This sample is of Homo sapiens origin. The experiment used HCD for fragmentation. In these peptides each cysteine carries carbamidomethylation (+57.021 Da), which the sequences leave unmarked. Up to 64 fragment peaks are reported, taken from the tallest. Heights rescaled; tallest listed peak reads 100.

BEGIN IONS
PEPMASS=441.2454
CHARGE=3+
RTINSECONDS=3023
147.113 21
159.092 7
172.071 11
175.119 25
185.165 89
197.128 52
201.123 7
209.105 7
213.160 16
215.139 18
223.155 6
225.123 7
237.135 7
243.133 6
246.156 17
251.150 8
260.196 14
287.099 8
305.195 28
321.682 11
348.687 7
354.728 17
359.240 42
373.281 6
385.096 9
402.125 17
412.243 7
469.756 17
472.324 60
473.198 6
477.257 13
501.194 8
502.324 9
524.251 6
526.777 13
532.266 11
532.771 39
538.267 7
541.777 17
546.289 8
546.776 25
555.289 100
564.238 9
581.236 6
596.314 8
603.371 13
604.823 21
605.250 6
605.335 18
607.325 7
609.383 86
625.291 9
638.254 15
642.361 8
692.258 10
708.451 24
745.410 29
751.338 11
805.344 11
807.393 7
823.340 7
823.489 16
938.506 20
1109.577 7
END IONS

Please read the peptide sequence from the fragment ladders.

Precursor: m/z 441.2454; charge: 3+; neutral mass: 1320.714 Da.

Start at 19.018 (water plus a proton) and follow the y series from the C-terminus:
y1 175.119: +156.101 = R
y2 246.156: +71.037 = A
y3 359.240: +113.084 = L/I
y4 472.324: +113.084 = L/I
y5 609.383: +137.059 = H
y6 708.451: +99.068 = V
y8 938.506: +230.055 = a mass that would fit D + D
y10 1109.577: +171.071 = possibly G + N (order not shown)
Going from the last y ion to the whole peptide (MH+): 212.14 = possibly L/I + V (order not shown)

Reading, N- to C-terminus: <gap 212.14><gap 171.071><gap 230.055>VHLLAR (unresolved stretches are given as masses). I and L are not distinguished.

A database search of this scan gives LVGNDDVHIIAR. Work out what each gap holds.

Gap 212.14 -> LV (212.152)
Gap 171.071 -> GN (171.064)
Gap 230.055 -> DD (230.054)
The peptide's calculated mass is 1320.715 Da.

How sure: near certain
Fragment annotation: internal GN (172.071), y1 (175.119), a2 (185.165), b2 (213.160), internal HI-CO (223.155), internal VH (237.135), y2 (246.156), internal HI (251.150), internal GND (287.099), y5(2+) (305.195), y6(2+) (354.728), y3 (359.240), internal GNDD (402.125), y7(2+) (412.243), y8(2+) (469.756), y4 (472.324), y9(2+) (526.777), y10-NH3(2+) (546.776), y10(2+) (555.289), y11-NH3(2+) (596.314), y11(2+) (604.823), y5 (609.383), y6 (708.451), y8 (938.506), y10 (1109.577)